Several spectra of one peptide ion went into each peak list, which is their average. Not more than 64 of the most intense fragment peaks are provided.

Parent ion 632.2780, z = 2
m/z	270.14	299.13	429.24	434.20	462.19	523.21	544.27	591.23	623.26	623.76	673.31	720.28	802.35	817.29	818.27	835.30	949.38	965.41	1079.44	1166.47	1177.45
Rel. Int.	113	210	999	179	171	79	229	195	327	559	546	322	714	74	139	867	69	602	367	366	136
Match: PSNYEEDPQGK
Assignment confidence: 99%
Chemical formula: C53H78N14O22 | Calculated monoisotopic mass: 1262.5415 Da | Matched intensity: 95% | Backbone bonds with an ion: 7 of 10
Matched peaks:
y4: 429.24
b7: 835.30
y7: 802.35
y8: 965.41
p-NH3 2+: 623.76
y6: 673.31
y9: 1079.44
y10: 1166.47
p-H2O 2+: 623.26
b6: 720.28
y5: 544.27
b3: 299.13
b5: 591.23
a4: 434.20
b4: 462.19
b7-NH3: 818.27
b7-H2O: 817.29

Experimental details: Source organism: Zea mays. Method used for fragmentation: CID.